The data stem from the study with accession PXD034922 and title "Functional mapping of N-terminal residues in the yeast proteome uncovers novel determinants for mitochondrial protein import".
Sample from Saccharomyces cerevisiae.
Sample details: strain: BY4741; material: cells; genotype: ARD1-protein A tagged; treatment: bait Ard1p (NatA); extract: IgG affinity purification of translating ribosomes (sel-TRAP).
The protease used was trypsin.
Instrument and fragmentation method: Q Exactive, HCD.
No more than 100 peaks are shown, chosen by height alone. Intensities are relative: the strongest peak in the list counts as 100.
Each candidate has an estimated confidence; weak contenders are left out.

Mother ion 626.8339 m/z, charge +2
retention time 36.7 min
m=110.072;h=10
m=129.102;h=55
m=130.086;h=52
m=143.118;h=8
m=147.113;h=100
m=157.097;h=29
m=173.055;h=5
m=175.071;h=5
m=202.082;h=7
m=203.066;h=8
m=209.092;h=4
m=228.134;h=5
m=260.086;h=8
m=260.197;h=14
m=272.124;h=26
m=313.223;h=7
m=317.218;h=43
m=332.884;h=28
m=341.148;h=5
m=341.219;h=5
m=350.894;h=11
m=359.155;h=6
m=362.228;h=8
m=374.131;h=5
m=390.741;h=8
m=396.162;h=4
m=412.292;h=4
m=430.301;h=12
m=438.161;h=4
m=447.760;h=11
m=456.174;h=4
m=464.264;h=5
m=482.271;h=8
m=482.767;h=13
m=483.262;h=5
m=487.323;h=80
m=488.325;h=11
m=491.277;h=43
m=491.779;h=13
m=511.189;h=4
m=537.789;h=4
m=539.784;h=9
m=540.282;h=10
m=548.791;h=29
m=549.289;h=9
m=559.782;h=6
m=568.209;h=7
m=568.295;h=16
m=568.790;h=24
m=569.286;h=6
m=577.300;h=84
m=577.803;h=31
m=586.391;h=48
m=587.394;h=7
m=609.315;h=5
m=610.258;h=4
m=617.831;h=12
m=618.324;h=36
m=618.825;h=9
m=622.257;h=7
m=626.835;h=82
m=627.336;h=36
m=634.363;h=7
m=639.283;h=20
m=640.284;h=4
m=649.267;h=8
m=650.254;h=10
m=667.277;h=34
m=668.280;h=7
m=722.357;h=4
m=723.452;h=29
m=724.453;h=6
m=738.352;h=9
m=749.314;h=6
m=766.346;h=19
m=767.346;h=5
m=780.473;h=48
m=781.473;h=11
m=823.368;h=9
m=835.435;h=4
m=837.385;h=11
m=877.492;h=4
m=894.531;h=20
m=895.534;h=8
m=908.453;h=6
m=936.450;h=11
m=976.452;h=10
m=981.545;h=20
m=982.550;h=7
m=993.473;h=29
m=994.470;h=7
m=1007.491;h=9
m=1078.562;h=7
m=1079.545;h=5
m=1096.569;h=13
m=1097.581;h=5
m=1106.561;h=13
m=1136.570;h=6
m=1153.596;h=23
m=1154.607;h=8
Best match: VGDSNGHVGLGIK (0.99)
Mods: none | Molecular formula: C53H89N17O18 | Monoisotopic mass: 1251.6571 Da | Intensity explained: 89% | Taxon: Saccharomyces cerevisiae | Neutral mass: 1251.653 Da | Specificity: one end was not made by the enzyme | Order taken from the database: none
Peak identities: imm H = 110.072, a_2 = 129.102, y_1-NH3 = 130.086, y_1 = 147.113, b_2 = 157.097, int. GD = 173.055, int. DS-CO = 175.071, int. SN = 202.082, int. DS = 203.066, int. GLG = 228.134, int. GDS = 260.086, y_2 = 260.197, b_3 = 272.124, y_3 = 317.218, b_4-H2O = 341.148, int. GLGI = 341.219, b_4 = 359.155, y_7²⁺ = 362.228, int. GDSN = 374.131, y_8²⁺ = 390.741, int. SNGH = 396.162, y_4-H2O = 412.292, y_4 = 430.301, y_9²⁺ = 447.760, b_5-NH3 = 456.174, y_10-H2O²⁺ = 482.271, y_10-NH3²⁺ = 482.767, y_5 = 487.323, y_5+i = 488.325, y_10²⁺ = 491.277, y_10²⁺+i = 491.779, y_11-H2O²⁺ = 539.784, y_11-NH3²⁺ = 540.282, y_11²⁺ = 548.791, y_11²⁺+i = 549.289, y_12-H2O²⁺ = 568.295, y_12-NH3²⁺ = 568.790, y_12-NH3²⁺+i = 569.286, y_12²⁺ = 577.300, y_12²⁺+i = 577.803, y_6 = 586.391, y_6+i = 587.394, p-H2O²⁺ = 617.831, p-NH3²⁺ = 618.324, p-NH3²⁺+i = 618.825, p²⁺ = 626.835, p²⁺+i = 627.336, a_7 = 639.283, a_7+i = 640.284, b_7-H2O = 649.267, b_7-NH3 = 650.254, b_7 = 667.277, b_7+i = 668.280, y_7 = 723.452, y_7+i = 724.453, a_8 = 738.352, b_8-NH3 = 749.314, b_8 = 766.346, b_8+i = 767.346, y_8 = 780.473, y_8+i = 781.473, b_9 = 823.368, y_9-NH3 = 877.492, a_10 = 908.453, b_10 = 936.450, b_11-NH3 = 976.452, y_10 = 981.545, y_10+i = 982.550, b_11 = 993.473, b_11+i = 994.470, y_11-H2O = 1078.562, y_11-NH3 = 1079.545, y_11 = 1096.569, y_11+i = 1097.581, b_12 = 1106.561, y_12-NH3 = 1136.570, y_12 = 1153.596, y_12+i = 1154.607